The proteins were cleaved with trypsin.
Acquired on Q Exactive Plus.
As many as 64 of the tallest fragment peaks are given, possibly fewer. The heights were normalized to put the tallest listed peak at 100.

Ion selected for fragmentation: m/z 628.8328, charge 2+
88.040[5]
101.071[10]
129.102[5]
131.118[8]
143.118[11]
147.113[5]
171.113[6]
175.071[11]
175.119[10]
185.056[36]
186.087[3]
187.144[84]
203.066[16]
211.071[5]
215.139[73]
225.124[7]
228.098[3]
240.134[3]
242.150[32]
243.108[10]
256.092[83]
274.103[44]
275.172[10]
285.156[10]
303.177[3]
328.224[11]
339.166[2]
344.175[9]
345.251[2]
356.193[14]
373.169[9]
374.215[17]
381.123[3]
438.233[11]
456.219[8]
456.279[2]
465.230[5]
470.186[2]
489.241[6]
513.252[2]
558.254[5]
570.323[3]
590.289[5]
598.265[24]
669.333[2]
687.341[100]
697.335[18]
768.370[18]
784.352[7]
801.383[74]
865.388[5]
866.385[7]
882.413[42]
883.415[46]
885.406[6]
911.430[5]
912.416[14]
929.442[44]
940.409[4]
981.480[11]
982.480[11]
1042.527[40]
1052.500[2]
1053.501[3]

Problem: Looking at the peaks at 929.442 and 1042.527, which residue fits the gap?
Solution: Observed difference: 113.085. Matching residue: leucine or isoleucine (L/I). Residue mass: 113.084.

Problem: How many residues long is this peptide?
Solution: Residue count: 11.

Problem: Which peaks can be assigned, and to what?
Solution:
175.119 y1 +R
303.177 y2 +Q
374.215 y3 +A
489.241 y4 +D
590.289 y5 +T
687.341 y6 +P
344.175 y6++
801.383 y7 +N
929.442 y8 +Q
465.230 y8++
1042.527 y9 +I
215.139 b2 +TI
328.224 b3 +I
456.279 b4 +Q
570.323 b5 +N
669.333 y6-H2O
784.352 y7-NH3
911.430 y8-H2O
912.416 y8-NH3
456.219 y8-H2O++
513.252 y9-NH3++
187.144 a2
242.150 IQ internal
243.108 QN internal
356.193 IQN internal
88.040 immonium D
101.071 immonium Q

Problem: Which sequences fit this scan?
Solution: TIIQNPTDAQR
Estimated confidence: 0.99
Runners-up: none in contention